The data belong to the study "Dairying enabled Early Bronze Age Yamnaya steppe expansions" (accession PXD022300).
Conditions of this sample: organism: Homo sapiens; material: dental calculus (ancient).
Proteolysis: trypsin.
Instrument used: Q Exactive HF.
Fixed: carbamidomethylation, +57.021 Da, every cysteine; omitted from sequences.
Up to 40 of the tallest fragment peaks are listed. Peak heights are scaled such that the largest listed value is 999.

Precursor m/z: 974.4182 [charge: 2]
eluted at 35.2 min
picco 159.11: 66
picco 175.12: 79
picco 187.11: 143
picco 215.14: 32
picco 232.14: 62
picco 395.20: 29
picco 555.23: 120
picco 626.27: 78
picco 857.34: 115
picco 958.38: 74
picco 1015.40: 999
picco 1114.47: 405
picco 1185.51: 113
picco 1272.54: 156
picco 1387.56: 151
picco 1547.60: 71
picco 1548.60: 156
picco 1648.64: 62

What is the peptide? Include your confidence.
SVLTCDSAVGTCAACYGR, probability 99%

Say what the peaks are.
175.12	y1
232.14	y2
395.20	y3
555.23	y4
626.27	y5
857.34	y7
958.38	y8
1015.40	y9
1114.47	y10
1185.51	y11
1272.54	y12
1387.56	y13
1547.60	y14
1648.64	y15
187.11	b2
159.11	a2
215.14	int(LT)

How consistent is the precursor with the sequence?
The m/z should be 974.4215 in theory, so the error is -3.4 ppm.